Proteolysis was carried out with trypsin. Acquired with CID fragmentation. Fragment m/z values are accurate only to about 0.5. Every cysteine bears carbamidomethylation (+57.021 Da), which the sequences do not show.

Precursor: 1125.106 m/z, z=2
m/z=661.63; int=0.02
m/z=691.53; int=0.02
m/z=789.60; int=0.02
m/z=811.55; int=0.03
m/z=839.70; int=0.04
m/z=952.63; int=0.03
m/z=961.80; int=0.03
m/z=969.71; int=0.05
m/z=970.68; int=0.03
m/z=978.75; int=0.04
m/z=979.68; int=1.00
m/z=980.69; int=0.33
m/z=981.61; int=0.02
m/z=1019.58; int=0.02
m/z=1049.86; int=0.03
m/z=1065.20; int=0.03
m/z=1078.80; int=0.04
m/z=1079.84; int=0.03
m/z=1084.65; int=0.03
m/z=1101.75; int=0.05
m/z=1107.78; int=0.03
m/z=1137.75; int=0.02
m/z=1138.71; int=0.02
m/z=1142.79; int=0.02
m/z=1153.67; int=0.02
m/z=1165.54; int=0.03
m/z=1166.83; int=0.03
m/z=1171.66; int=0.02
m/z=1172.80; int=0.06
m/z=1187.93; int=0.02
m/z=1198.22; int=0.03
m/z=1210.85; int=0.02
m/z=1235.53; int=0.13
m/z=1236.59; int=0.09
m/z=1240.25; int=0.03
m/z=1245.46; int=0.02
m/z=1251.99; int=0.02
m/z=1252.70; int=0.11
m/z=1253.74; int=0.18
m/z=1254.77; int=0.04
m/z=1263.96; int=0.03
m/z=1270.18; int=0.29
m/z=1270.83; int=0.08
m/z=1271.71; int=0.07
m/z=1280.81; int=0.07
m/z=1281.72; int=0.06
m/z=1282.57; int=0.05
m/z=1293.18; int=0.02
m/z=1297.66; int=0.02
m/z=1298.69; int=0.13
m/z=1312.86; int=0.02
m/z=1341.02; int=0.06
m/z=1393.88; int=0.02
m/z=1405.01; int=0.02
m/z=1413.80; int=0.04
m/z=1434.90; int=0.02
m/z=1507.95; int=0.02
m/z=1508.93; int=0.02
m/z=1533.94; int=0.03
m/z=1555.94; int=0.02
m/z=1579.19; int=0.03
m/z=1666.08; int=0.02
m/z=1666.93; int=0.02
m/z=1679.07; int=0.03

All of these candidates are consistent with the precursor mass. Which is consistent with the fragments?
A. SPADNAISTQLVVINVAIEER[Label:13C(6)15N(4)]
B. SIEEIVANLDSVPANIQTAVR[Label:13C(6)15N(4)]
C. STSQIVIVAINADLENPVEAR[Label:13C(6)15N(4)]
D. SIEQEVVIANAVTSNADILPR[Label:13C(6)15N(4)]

B. Totals of matched b and y ions: 0 for A, 15 for B, 1 for C and 5 for D.

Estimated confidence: firm, 99%
Peak assignments: 811.55 y7; 979.68 y9; 1078.80 y10; 1280.81 y12; 1393.88 y13; 1507.95 y14; 969.71 b9; 1084.65 b10; 1171.66 b11; 1270.83 b12; 1666.08 b16; 952.63 b9-NH3; 1153.67 b11-H2O; 1252.70 b12-H2O; 1253.74 b12-NH3; 970.68 b9 isotope; 980.69 y9 isotope; 1079.84 y10 isotope; 1254.77 b12-NH3 isotope; 1271.71 b12 isotope; 1281.72 y12 isotope; 1508.93 y14 isotope; 1666.93 b16 isotope